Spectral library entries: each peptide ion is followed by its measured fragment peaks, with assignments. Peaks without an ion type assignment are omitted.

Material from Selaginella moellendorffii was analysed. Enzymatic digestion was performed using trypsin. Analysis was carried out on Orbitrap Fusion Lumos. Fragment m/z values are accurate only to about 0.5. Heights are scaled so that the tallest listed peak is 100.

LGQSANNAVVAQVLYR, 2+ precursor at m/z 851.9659
338.3 21 y2
451.4 28 y3
550.5 48 y4
678.6 38 y5
749.6 100 y6
750.7 37 y6 isotope
843.4 100 parent-H2O++
936.7 26 b10-H2O
947.7 68 y8
948.8 48 y8 isotope
954.7 27 b10
955.7 18 b10 isotope
1018.9 38 y9
1020.0 25 y9 isotope
1025.8 24 b11
1132.9 36 y10
1134.0 25 y10 isotope
1153.7 18 b12
1235.9 17 b13-NH3
1247.0 40 y11
1253.0 24 b13
1529.1 24 b15
Match probability: 99%